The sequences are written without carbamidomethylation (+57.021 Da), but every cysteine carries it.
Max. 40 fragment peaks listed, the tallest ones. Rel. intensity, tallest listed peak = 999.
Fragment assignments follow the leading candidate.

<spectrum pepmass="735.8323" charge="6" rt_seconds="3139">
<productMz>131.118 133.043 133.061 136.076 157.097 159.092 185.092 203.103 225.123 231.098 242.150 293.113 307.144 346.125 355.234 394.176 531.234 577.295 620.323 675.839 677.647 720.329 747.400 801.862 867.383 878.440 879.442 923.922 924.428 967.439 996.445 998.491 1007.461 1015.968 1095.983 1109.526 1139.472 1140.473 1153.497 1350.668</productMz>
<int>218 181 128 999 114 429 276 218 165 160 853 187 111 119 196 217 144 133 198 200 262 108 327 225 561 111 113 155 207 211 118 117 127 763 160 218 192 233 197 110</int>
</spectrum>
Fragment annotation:
- 133.043: imm C(cam)
- 136.076: imm Y
- 157.097: internal-PS-CO
- 185.092: internal-PS
- 203.103: internal-TT
- 225.123: b2-NH3
- 231.098: internal-ET
- 242.150: b2
- 293.113: internal-YE
- 307.144: y2
- 346.125: internal-TED
- 355.234: b3
- 394.176: y3
- 531.234: y4
- 675.839: b12^2
- 677.647: y16^3
- 801.862: y12^2
- 867.383: y13^2
- 923.922: y14^2
- 924.428: y14^2+i
- 967.439: y15^2
- 1007.461: y16-NH3^2
- 1015.968: y16^2
- 1095.983: y17^2
- 1153.497: y18^2
- 1350.668: b12
Proposed sequence: IQIFEKGDFSGQMYETTEDCPSIMEQ(deam)FHMREIHSCK
Match confidence: moderate
Precursor neutral mass: 4408.950 Da

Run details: The sample comes from Homo sapiens. Lens regions homogenized and split into water-soluble, urea-soluble and urea-insoluble fractions; reduced, alkylated, trypsin-digested, STAGE-tip cleaned; nanoLC C18 90-min gradient, Q Exactive Plus, data-dependent HCD MS/MS. Digestion of the proteins employed trypsin. Fragmented using HCD.